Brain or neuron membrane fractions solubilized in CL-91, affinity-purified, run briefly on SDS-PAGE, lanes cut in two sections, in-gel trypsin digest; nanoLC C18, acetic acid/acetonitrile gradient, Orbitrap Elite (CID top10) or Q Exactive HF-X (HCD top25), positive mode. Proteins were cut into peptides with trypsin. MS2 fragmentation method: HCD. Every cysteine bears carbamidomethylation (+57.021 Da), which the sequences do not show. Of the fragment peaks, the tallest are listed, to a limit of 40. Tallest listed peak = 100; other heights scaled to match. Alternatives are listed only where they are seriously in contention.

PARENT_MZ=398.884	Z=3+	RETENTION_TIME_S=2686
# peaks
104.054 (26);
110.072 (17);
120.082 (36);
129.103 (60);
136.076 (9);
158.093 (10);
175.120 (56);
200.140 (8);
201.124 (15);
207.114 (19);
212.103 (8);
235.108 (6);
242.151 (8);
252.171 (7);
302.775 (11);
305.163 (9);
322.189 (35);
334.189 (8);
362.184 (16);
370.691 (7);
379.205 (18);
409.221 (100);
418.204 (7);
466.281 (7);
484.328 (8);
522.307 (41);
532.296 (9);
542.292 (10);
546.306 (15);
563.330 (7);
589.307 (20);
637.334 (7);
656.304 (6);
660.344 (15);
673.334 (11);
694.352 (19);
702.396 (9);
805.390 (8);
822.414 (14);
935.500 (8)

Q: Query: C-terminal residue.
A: R (arginine).

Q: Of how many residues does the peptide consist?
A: It has 10 residues.

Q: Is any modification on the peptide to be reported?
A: Nope.

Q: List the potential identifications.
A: MKLQGDLSFR (99%)

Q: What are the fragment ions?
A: 104.054 -> imm. M, 120.082 -> imm. F, 158.093 -> y1-NH3, 175.120 -> y1, 201.124 -> int(LS), 207.114 -> int(SF-CO), 235.108 -> int(SF), 242.151 -> int(LQ), 305.163 -> y2-NH3, 322.189 -> y2, 409.221 -> y3, 522.307 -> y4, 532.296 -> y9 2+, 637.334 -> y5, 656.304 -> b6-NH3, 673.334 -> b6, 694.352 -> y6, 805.390 -> y7-NH3, 822.414 -> y7, 935.500 -> y8